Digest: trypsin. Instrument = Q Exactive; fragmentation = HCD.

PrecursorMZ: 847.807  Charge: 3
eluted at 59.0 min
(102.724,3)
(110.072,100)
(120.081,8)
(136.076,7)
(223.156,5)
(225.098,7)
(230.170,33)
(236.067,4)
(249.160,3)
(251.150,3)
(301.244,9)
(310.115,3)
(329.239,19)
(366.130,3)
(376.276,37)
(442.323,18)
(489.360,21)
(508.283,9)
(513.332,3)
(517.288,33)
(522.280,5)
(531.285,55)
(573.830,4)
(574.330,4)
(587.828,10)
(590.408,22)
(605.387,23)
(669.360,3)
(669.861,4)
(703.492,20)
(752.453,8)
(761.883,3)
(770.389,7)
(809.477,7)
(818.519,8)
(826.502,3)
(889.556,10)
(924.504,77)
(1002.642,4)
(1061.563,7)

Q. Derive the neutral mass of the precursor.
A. 2540.399 Da, the result of (m/z minus 1.00728) times 3.

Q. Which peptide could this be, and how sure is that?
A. [TMT6plex]-VLYFGDHIYSDLADLTLK[TMT6plex]
Posterior probability: 0.99
Not ruled out: nothing close

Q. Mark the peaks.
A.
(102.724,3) ?
(110.072,100) imm H
(120.081,8) imm F
(136.076,7) imm Y
(223.156,5) internal HI-CO
(225.098,7) ?
(230.170,33) tag ion
(236.067,4) ?
(249.160,3) ?
(251.150,3) internal HI
(301.244,9) a1
(310.115,3) internal GDH
(329.239,19) b1
(366.130,3) internal YSD
(376.276,37) y1
(442.323,18) b2
(489.360,21) y2
(508.283,9) ?
(513.332,3) ?
(517.288,33) ?
(522.280,5) b7-H2O^2
(531.285,55) b7^2
(573.830,4) ?
(574.330,4) ?
(587.828,10) b8^2
(590.408,22) y3
(605.387,23) b3
(669.360,3) b9^2
(669.861,4) b9^2 isotope
(703.492,20) y4
(752.453,8) b4
(761.883,3) ?
(770.389,7) b11^2
(809.477,7) b5
(818.519,8) y5
(826.502,3) ?
(889.556,10) y6
(924.504,77) b6
(1002.642,4) y7
(1061.563,7) b7

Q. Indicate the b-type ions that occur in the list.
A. b1, b2, b3, b4, b5, b6, b7, b8, b9 and b11.

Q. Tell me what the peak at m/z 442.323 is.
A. The peak at m/z 442.323 belongs to b2, i.e. the first 2 residues (VL), charge 1+.